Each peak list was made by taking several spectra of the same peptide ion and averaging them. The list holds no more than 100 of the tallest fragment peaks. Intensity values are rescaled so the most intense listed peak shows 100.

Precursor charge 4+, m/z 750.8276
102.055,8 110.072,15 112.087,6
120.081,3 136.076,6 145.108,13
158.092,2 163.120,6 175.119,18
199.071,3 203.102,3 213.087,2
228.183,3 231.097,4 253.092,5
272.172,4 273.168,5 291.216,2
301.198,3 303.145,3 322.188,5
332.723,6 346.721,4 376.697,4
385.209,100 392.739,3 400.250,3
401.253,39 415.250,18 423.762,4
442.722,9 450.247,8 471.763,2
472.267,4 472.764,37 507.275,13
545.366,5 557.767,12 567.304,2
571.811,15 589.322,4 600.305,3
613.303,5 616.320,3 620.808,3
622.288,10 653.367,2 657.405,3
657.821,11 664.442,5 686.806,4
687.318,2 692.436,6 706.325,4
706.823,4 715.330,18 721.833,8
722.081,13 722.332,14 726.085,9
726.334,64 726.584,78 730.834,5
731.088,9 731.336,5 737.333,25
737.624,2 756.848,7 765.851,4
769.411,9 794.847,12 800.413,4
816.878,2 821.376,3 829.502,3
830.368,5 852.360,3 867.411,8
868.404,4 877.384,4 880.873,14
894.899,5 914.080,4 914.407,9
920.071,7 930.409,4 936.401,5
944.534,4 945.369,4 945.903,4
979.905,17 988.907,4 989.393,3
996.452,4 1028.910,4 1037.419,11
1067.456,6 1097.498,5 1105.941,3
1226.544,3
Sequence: (itraq4)-QK(itraq4)FHDS(ph)EGDDTEETEDYRQFR
Est. probability: 99%
Modifications: an iTRAQ 4-plex tag on the N-terminus, an iTRAQ 4-plex tag on K2 and phosphorylation on S6; Elemental formula: C118[13C]6H183N34[15N]2O49P; Calculated mass: 2999.2814 Da; Matched intensity: 70%; Backbone bonds with an ion: 17 of 20; Source protein: Bcl-2-associated transcription factor 1 (Bclaf1, Q8K019); Residues: 390-410
Labelled peaks: {"immonium E": 102.06, "immonium H": 110.07, "immonium R-NH3": 112.09, "immonium F": 120.08, "immonium Y": 136.08, "whole tag": 145.11, "y1-NH3": 158.09, "y1": 175.12, "internal TE-CO": 203.10, "internal TE-H2O": 213.09, "internal TE": 231.10, "internal HD": 253.09, "b1": 273.17, "y2": 322.19, "b3²⁺": 346.72, "y5-NH3²⁺": 376.70, "y5²⁺": 385.21, "b4²⁺": 415.25, "y6²⁺": 442.72, "y3": 450.25, "b5²⁺": 472.76, "b6-H3PO4²⁺": 507.28, "b2": 545.37, "y8²⁺": 557.77, "y4-NH3": 589.32, "b8-H3PO4²⁺": 600.31, "y9²⁺": 622.29, "b9-H3PO4²⁺": 657.82, "a3": 664.44, "y10²⁺": 686.81, "y10²⁺ 13C": 687.32, "b3": 692.44, "b10-H3PO4²⁺": 715.33, "parent-H3PO4⁴⁺": 726.33, "parent-H3PO4⁴⁺ 13C": 726.58, "y11²⁺": 737.33, "b11-H3PO4²⁺": 765.85, "y5": 769.41, "y12²⁺": 794.85, "y13²⁺": 852.36, "y6-NH3": 867.41, "y6-NH3 13C": 868.40, "y14²⁺": 880.87, "b13-H3PO4²⁺": 894.90, "y16-H3PO4²⁺": 979.91, "y7-NH3": 996.45, "y17-H3PO4²⁺": 1037.42, "b16-H3PO4²⁺": 1067.46, "y8-NH3": 1097.50, "y18-H3PO4²⁺": 1105.94, "y9-NH3": 1226.54}

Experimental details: Taxon: Mus musculus. Tandem mass spectra were obtained by HCD.